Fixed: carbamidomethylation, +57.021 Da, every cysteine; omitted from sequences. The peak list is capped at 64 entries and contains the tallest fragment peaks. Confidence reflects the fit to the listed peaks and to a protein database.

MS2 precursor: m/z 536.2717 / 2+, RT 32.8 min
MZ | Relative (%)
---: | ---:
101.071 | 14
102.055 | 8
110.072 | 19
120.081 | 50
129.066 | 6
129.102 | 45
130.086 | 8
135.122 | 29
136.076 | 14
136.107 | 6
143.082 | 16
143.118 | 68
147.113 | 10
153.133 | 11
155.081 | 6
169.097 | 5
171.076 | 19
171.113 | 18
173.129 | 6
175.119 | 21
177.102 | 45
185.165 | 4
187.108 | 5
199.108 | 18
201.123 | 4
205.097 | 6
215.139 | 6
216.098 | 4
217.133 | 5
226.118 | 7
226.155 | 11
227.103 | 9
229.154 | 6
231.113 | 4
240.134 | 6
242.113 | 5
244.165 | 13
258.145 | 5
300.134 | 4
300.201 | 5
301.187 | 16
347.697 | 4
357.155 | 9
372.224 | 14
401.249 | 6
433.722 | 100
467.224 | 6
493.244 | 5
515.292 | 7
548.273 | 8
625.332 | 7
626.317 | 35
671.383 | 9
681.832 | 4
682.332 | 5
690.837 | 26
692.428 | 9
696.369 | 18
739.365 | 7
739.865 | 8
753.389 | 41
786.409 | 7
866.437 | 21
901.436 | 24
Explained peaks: 153.13 -> y1+ +K[+6.0201], 300.20 -> y2+ +F, 401.25 -> y3+ +T, 515.29 -> y4+ +N, 671.38 -> y6+ +GV, 786.41 -> y7+ +D, 901.44 -> y8+ +D, 171.11 -> b2+ +AV, 135.12 -> y1-H2O+, 136.11 -> y1-NH3+, 143.12 -> a2+, 258.15 -> a3+, 120.08 -> imm F
Peptide matches:
  AVDDGVNTFK[+6.0201], 90%
PTMs: a heavy SILAC label on K10 | Molecular formula: C40[13C]6H72N12O17 | Precursor mass error: -4.8 ppm | Cleavages seen: 7 of 9 | Order not shown by the fragments: A1-V2, G5-V6

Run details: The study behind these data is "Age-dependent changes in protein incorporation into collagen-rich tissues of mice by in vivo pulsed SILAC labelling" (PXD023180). The sample comes from Mus musculus. The sample: treatment: pulsed SILAC heavy lysine diet. The proteins had been digested by trypsin. Which fragmentation method? HCD.